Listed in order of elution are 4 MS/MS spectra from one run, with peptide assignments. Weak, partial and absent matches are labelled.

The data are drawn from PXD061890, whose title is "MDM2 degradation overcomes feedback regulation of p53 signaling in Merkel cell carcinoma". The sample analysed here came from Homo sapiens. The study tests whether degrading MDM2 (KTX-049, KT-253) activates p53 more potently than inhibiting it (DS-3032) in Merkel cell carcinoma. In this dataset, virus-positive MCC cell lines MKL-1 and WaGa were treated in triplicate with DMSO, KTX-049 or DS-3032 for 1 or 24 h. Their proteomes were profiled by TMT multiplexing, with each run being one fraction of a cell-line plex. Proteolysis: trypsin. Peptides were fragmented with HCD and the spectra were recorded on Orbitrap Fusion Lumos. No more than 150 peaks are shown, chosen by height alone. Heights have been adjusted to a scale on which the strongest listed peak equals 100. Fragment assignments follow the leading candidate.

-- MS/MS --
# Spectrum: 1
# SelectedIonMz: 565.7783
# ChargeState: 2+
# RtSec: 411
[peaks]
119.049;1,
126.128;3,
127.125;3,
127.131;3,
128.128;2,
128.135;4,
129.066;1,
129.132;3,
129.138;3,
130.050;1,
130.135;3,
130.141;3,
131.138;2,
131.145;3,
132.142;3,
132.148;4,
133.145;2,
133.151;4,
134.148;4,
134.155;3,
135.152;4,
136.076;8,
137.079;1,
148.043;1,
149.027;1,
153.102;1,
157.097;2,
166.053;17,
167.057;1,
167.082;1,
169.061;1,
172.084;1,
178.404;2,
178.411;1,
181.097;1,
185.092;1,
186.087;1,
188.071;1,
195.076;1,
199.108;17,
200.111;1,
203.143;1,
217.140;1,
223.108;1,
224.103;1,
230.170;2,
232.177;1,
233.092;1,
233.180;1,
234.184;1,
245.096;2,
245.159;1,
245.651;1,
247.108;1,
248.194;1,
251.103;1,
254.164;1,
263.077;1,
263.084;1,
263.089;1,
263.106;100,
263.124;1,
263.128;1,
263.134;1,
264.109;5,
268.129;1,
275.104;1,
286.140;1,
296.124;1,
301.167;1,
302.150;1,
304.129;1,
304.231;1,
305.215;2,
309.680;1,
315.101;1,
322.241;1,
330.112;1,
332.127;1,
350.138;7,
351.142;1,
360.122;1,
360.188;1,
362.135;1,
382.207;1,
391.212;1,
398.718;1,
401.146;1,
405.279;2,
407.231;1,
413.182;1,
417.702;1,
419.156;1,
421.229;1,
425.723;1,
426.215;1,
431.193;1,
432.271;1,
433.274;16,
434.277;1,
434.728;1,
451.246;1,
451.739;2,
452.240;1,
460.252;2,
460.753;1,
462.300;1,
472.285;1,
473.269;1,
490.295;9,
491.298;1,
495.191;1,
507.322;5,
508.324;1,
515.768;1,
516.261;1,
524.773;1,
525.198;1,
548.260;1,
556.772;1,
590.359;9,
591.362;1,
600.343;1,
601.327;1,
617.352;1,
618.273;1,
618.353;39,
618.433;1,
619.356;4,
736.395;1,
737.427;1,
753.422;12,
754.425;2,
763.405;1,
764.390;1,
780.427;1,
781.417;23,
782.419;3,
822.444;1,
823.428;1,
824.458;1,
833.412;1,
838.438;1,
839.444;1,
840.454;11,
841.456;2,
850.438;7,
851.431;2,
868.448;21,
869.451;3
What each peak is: 126.128 = reporter ion, 127.125 = reporter ion, 127.131 = reporter ion, 128.128 = reporter ion, 128.135 = reporter ion, 129.132 = reporter ion, 129.138 = reporter ion, 130.135 = reporter ion, 130.141 = reporter ion, 131.138 = reporter ion, 131.145 = reporter ion, 132.142 = reporter ion, 132.148 = reporter ion, 133.145 = reporter ion, 133.151 = reporter ion, 134.148 = reporter ion, 134.155 = reporter ion, 135.152 = reporter ion, 136.076 = immonium Y, 137.079 = immonium Y iso1, 148.043 = y1-H2O, 157.097 = internal-SP-CO, 166.053 = y1, 167.057 = y1 iso1, 167.082 = internal-SP-H2O, 185.092 = internal-SP, 186.087 = internal-GQ, 199.108 = y2-CH4SO, 200.111 = y2-CH4SO iso1, 223.108 = internal-YS-CO, 233.092 = internal-YS-H2O, 245.096 = y2-H2O, 251.103 = internal-YS, 263.106 = y2, 286.140 = y3-CH4SO, 305.215 = whole tag, 332.127 = y3-H2O, 350.138 = y3, 351.142 = y3 iso1, 405.279 = a1, 433.274 = b1, 434.277 = b1 iso1, 462.300 = a2, 472.285 = b2-H2O, 473.269 = b2-NH3, 490.295 = b2, 491.298 = b2 iso1, 495.191 = y4-H2O, 556.772 = prec-H2O++, 590.359 = a3, 591.362 = a3 iso1, 600.343 = b3-H2O, 601.327 = b3-NH3, 618.353 = b3, 619.356 = b3 iso1, 753.422 = a4, 754.425 = a4 iso1, 763.405 = b4-H2O, 764.390 = b4-NH3, 781.417 = b4, 782.419 = b4 iso1, 840.454 = a5, 841.456 = a5 iso1, 850.438 = b5-H2O, 868.448 = b5, 869.451 = b5 iso1
Shortlist:
* [TMTpro]-QGQYSPM[Oxidation] | 99%

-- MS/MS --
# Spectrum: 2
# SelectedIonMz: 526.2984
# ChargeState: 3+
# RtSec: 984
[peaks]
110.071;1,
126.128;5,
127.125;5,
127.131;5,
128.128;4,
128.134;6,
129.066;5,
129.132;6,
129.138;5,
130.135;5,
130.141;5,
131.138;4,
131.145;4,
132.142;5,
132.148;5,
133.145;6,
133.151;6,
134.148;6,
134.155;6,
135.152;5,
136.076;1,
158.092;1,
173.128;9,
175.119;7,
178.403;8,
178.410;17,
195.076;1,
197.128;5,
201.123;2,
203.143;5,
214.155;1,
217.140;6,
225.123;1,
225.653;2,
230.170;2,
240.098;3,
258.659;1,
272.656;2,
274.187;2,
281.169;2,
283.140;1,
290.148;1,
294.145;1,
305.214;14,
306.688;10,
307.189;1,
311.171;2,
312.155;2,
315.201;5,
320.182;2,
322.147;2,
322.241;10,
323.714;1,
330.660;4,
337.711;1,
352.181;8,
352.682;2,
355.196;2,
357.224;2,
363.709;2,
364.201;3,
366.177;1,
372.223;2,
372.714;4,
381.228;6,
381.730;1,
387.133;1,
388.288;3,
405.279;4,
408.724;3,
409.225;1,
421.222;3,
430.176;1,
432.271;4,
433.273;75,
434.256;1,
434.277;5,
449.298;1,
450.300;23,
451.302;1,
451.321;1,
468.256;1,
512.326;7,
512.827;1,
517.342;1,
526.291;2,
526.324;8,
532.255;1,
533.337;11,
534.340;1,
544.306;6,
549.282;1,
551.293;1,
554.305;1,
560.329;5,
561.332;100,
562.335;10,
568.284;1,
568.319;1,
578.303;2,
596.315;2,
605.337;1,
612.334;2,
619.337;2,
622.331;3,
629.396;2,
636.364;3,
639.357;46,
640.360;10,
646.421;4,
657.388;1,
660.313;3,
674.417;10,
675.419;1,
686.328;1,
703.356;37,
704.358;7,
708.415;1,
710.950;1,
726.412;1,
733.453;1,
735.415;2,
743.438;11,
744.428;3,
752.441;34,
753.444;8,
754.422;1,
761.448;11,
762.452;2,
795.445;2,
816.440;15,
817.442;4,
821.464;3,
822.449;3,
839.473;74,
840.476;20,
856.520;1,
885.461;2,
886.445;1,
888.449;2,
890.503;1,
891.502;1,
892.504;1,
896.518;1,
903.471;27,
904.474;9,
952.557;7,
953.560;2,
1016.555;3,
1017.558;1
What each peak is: 126.128 = reporter ion, 127.125 = reporter ion, 127.131 = reporter ion, 128.128 = reporter ion, 128.134 = reporter ion, 129.132 = reporter ion, 129.138 = reporter ion, 130.135 = reporter ion, 130.141 = reporter ion, 131.138 = reporter ion, 131.145 = reporter ion, 132.142 = reporter ion, 132.148 = reporter ion, 133.145 = reporter ion, 133.151 = reporter ion, 134.148 = reporter ion, 134.155 = reporter ion, 135.152 = reporter ion, 158.092 = y1-NH3, 173.128 = internal-IS-CO, 175.119 = y1, 201.123 = internal-IS, 274.187 = y2, 283.140 = internal-AT[Dehydrated]Q, 305.214 = whole tag, 320.182 = y6-CH4SO++, 352.181 = y6++, 352.682 = y6++ iso1, 355.196 = internal-SLAT[Dehydrated], 357.224 = y3-CH4SO, 405.279 = a1, 408.724 = y7++, 409.225 = y7++ iso1, 421.222 = y3, 430.176 = internal-AT[Dehydrated]QM[Oxidation], 433.273 = b1, 434.277 = b1 iso1, 532.255 = y4-NH3, 533.337 = a2, 534.340 = a2 iso1, 544.306 = b2-NH3, 549.282 = y4, 561.332 = b2, 562.335 = b2 iso1, 568.319 = y5-CH4SO, 639.357 = y6-CH4SO, 640.360 = y6-CH4SO iso1, 646.421 = a3, 657.388 = b3-NH3, 674.417 = b3, 675.419 = b3 iso1, 686.328 = y6-NH3, 703.356 = y6, 704.358 = y6 iso1, 733.453 = a4, 743.438 = b4-H2O, 744.428 = b4-NH3, 752.441 = y7-CH4SO, 753.444 = y7-CH4SO iso1, 761.448 = b4, 762.452 = b4 iso1, 816.440 = y7, 817.442 = y7 iso1, 839.473 = y8-CH4SO, 840.476 = y8-CH4SO iso1, 856.520 = b5-H2O, 885.461 = y8-H2O, 886.445 = y8-NH3, 903.471 = y8, 904.474 = y8 iso1, 952.557 = y9-CH4SO, 953.560 = y9-CH4SO iso1, 1016.555 = y9, 1017.558 = y9 iso1
Shortlist:
* [TMTpro]-QQISLAT[Dehydrated]QM[Oxidation]VR | 90%

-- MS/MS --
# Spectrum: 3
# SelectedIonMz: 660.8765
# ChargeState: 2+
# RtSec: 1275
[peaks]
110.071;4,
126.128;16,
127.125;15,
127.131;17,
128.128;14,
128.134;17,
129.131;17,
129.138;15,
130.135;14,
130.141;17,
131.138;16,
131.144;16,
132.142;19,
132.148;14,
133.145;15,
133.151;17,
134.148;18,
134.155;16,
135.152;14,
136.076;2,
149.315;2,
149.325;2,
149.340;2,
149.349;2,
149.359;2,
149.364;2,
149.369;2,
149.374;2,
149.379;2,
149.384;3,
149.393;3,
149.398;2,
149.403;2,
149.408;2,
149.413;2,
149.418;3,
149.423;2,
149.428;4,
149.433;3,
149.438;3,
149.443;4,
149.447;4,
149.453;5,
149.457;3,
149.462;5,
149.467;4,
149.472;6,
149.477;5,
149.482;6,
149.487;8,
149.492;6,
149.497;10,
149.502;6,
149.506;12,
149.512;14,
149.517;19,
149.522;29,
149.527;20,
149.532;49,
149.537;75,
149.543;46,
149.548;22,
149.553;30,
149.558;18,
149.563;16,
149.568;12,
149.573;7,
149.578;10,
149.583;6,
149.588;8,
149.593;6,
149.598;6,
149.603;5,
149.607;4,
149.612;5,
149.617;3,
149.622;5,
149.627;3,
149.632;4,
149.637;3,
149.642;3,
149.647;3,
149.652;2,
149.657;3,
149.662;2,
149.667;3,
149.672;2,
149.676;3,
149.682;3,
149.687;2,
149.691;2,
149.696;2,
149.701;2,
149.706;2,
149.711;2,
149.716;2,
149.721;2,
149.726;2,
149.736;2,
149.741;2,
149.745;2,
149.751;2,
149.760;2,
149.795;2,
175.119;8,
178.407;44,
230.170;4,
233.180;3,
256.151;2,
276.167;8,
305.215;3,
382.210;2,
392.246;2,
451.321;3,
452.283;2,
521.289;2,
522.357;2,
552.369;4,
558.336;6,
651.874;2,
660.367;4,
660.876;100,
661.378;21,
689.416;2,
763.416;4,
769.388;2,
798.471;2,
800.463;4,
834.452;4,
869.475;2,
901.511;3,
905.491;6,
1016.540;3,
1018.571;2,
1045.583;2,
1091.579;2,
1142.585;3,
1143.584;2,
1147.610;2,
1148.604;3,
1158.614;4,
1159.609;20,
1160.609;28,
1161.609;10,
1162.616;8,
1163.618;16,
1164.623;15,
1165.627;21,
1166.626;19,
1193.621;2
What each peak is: 126.128 = reporter ion, 127.125 = reporter ion, 127.131 = reporter ion, 128.128 = reporter ion, 128.134 = reporter ion, 129.131 = reporter ion, 129.138 = reporter ion, 130.135 = reporter ion, 130.141 = reporter ion, 131.138 = reporter ion, 131.144 = reporter ion, 132.142 = reporter ion, 132.148 = reporter ion, 133.145 = reporter ion, 133.151 = reporter ion, 134.148 = reporter ion, 134.155 = reporter ion, 135.152 = reporter ion, 175.119 = y1, 305.215 = whole tag, 392.246 = b1, 521.289 = b2, 558.336 = y5, 651.874 = prec-H2O++, 660.876 = prec++, 661.378 = prec++ iso1, 763.416 = b4, 800.463 = y7, 834.452 = b5, 905.491 = b6, 1018.571 = b7
Shortlist:
* [TMTpro]-SELEAALQR | 50%

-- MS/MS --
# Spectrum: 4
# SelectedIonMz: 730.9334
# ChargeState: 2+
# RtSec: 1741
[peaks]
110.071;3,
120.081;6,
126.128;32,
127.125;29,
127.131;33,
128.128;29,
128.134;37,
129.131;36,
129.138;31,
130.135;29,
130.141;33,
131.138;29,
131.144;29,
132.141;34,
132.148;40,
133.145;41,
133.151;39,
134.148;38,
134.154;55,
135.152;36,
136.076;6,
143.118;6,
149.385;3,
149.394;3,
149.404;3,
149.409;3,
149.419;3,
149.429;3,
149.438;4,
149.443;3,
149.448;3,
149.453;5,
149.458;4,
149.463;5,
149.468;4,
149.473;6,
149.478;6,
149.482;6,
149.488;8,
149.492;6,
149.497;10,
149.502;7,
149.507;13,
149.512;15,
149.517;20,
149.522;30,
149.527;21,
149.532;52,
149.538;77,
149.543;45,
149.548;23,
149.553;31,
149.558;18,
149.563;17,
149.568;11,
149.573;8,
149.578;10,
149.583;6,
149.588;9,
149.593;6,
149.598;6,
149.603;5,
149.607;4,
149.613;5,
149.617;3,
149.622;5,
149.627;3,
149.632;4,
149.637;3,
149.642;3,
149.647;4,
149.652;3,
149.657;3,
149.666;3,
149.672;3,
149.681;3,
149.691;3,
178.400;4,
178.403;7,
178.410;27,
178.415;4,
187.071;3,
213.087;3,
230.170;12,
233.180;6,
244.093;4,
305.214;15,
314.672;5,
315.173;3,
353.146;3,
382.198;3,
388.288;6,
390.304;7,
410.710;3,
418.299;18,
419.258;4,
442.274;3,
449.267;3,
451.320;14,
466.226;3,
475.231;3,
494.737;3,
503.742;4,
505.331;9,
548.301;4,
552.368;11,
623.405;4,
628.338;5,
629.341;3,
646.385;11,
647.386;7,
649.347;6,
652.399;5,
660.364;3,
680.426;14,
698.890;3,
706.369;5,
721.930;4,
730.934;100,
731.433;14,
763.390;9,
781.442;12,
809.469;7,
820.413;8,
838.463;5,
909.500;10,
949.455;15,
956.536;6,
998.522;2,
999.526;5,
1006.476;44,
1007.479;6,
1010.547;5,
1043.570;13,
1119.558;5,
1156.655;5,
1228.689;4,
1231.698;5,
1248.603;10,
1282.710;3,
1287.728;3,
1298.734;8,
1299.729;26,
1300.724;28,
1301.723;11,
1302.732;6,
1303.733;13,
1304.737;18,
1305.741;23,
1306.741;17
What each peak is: 120.081 = immonium F, 126.128 = reporter ion, 127.125 = reporter ion, 127.131 = reporter ion, 128.128 = reporter ion, 128.134 = reporter ion, 129.131 = reporter ion, 129.138 = reporter ion, 130.135 = reporter ion, 130.141 = reporter ion, 131.138 = reporter ion, 131.144 = reporter ion, 132.141 = reporter ion, 132.148 = reporter ion, 133.145 = reporter ion, 133.151 = reporter ion, 134.148 = reporter ion, 134.154 = reporter ion, 135.152 = reporter ion, 305.214 = whole tag, 390.304 = a1, 418.299 = b1, 451.320 = y1, 505.331 = b2, 552.368 = y2, 623.405 = y3, 652.399 = b3, 680.426 = y4, 721.930 = prec-H2O++, 730.934 = prec++, 731.433 = prec++ iso1, 781.442 = b4, 809.469 = y5, 838.463 = b5, 909.500 = b6, 956.536 = y6, 1010.547 = b7, 1043.570 = y7
Shortlist:
* [TMTpro]-LSFEGATK[TMTpro] | 90%